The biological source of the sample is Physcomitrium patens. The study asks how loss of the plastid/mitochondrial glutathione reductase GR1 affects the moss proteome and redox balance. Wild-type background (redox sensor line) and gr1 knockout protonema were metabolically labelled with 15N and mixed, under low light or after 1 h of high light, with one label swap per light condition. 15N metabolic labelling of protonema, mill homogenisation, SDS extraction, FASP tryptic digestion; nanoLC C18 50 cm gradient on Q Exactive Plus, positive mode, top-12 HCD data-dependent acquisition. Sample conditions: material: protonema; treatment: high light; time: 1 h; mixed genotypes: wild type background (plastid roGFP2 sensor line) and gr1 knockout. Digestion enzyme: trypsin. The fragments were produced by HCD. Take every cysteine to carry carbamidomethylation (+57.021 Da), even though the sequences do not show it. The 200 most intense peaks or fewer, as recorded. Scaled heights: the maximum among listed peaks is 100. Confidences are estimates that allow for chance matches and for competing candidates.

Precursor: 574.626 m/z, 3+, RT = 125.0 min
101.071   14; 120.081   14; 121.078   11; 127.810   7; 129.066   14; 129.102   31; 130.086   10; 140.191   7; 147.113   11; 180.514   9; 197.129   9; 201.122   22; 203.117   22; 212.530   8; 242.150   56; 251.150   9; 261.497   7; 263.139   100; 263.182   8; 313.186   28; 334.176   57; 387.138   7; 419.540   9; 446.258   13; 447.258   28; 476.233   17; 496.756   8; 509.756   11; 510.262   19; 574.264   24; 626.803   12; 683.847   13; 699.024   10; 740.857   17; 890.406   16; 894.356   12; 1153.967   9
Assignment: GALDLSFKDEAVAEEK (90%)
Calculated monoisotopic mass: 1720.8519 Da | Explained intensity: 33% | Bond coverage: 7 of 15 | Source protein: Aminotransferase class I/classII large domain-containing protein (LOC112275594, A0A2K1L488) | Taxon: Physcomitrium patens | Observed mass: 1720.856 Da | Order taken from the database: G1-A2, D4-L5, S6-F7, D9-V12, A13-E15
Peak annotations:
147.113	y1+
476.233	y4+
890.406	y8+
509.756	y9++
626.803	y11++
740.857	y13++
129.066	b2+
242.150	b3+
129.102	y1-H2O+
130.086	y1-NH3+
101.071	a2+
120.081	immonium F